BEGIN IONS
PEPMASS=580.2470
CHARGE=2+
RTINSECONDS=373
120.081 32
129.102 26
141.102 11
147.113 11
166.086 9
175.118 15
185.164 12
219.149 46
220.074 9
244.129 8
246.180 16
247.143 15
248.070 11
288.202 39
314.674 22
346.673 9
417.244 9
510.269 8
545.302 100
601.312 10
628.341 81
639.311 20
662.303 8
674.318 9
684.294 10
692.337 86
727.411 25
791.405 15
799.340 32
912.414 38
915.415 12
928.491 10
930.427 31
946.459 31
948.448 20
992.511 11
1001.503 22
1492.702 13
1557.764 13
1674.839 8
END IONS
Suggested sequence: C[+57.0215]SLC[+57.0215]EYATR
Chance of being right: 0.90
Lower-ranked matches: n/a
Modified residues: carbamidomethylation on C1 and carbamidomethylation on C4; Molecular formula: C46H74N14O17S2; Precursor error: -0.3 ppm; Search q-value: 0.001; Neutral mass: 1158.479 Da; Order not shown by the fragments: C1-S2, Y6-T8
Ions assigned:
y1: 175.12
y4: 510.27
y5: 639.31
y6: 799.34
y7: 912.41
b2: 248.07
a2: 220.07

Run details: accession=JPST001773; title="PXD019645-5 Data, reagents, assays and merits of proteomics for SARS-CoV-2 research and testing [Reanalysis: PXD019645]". The enzyme used for digestion was trypsin. MS instrument: Orbitrap Fusion Lumos.